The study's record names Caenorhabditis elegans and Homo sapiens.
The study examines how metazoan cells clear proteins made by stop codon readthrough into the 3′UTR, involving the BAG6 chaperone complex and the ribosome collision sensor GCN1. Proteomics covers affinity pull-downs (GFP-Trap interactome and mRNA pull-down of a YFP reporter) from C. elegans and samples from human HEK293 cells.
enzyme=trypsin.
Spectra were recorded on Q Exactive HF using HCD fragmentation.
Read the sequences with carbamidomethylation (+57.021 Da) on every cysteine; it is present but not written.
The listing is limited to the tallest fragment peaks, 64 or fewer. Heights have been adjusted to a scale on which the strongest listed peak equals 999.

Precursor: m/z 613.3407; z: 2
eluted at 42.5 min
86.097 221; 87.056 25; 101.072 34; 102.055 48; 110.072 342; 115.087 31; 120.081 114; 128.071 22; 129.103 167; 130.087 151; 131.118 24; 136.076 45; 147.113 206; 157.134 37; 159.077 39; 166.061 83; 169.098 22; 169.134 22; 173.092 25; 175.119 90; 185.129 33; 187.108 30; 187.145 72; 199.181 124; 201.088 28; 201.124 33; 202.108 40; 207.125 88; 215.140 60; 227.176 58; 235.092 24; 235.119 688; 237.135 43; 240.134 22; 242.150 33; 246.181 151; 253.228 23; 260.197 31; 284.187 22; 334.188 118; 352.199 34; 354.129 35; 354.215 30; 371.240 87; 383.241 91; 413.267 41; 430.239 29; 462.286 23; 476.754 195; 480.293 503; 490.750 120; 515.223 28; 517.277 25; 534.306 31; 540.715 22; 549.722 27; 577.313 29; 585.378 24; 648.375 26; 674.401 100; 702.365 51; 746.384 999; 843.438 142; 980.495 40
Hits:
- TIRYPDPHVK (prob. 0.99)
Elemental formula: C56H88N16O15 | Precursor mass error: +4.4 ppm | Explained intensity: 72% | Cleavages seen: 7 of 9 | Precursor neutral mass: 1224.667 Da
Matched peaks:
| m/z | ion |
|---|---|
| 86.097 | Imm-L/I |
| 110.072 | Imm-H |
| 129.103 | y1-H2O |
| 130.087 | y1-NH3 |
| 136.076 | Imm-Y |
| 147.113 | y1 |
| 187.145 | a2 |
| 207.125 | PH-CO internal |
| 215.140 | b2 |
| 235.119 | PH internal |
| 237.135 | HV internal |
| 246.181 | y2 |
| 334.188 | PHV internal |
| 354.215 | b3-NH3 |
| 371.240 | b3 |
| 383.241 | y3 |
| 462.286 | y4-H2O |
| 480.293 | y4 |
| 490.750 | b8 2+ |
| 517.277 | b4-NH3 |
| 534.306 | b4 |
| 577.313 | y5-H2O |
| 746.384 | b6 |
| 843.438 | b7 |
| 980.495 | b8 |